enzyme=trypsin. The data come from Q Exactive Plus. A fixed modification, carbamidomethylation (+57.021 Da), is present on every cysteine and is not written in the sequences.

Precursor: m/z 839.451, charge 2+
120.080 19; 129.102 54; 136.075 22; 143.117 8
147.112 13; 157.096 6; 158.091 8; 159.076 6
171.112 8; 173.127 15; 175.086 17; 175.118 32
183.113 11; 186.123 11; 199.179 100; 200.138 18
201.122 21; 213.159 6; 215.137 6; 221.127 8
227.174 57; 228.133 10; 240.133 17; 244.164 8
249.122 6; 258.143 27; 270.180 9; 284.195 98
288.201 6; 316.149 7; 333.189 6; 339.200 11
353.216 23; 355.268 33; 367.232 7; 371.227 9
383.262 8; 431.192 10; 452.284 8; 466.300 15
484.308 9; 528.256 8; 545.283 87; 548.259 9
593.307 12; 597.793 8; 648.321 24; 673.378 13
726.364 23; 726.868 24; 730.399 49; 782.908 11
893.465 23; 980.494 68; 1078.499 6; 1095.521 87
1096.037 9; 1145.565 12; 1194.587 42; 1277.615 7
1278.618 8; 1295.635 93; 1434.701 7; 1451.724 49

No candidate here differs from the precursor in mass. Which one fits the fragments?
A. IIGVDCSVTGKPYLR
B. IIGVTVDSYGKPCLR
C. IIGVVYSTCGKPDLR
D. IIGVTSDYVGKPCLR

Choice B, IIGVTVDSYGKPCLR.

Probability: 99%
Fragment assignments: [(129.10, "int(GV-CO)"), (136.08, "Y immonium"), (143.12, "int(IG-CO)"), (157.10, "int(GV)"), (158.09, "y1-NH3"), (171.11, "int(IG)"), (173.13, "int(VT-CO)"), (175.12, "y1"), (183.11, "int(VT-H2O)"), (186.12, "int(GK)"), (199.18, "a2"), (201.12, "int(VT)"), (227.17, "b2"), (240.13, "int(GVT-H2O)"), (258.14, "int(GVT)"), (270.18, "int(IGV)"), (284.20, "b3"), (288.20, "y2"), (316.15, "int(TVD)"), (355.27, "a4"), (371.23, "int(IGVT)"), (383.26, "b4"), (466.30, "b5-H2O"), (484.31, "b5"), (528.26, "y4-NH3"), (545.28, "y4"), (548.26, "y9(2+)"), (597.79, "y10(2+)"), (648.32, "y11(2+)"), (673.38, "y5"), (726.36, "y13(2+)"), (726.87, "y13(2+) 13C"), (730.40, "y6"), (782.91, "y14(2+)"), (893.47, "y7"), (980.49, "y8"), (1078.50, "y9-NH3"), (1095.52, "y9"), (1194.59, "y10"), (1277.62, "y11-H2O"), (1278.62, "y11-NH3"), (1295.64, "y11"), (1434.70, "y13-NH3"), (1451.72, "y13")]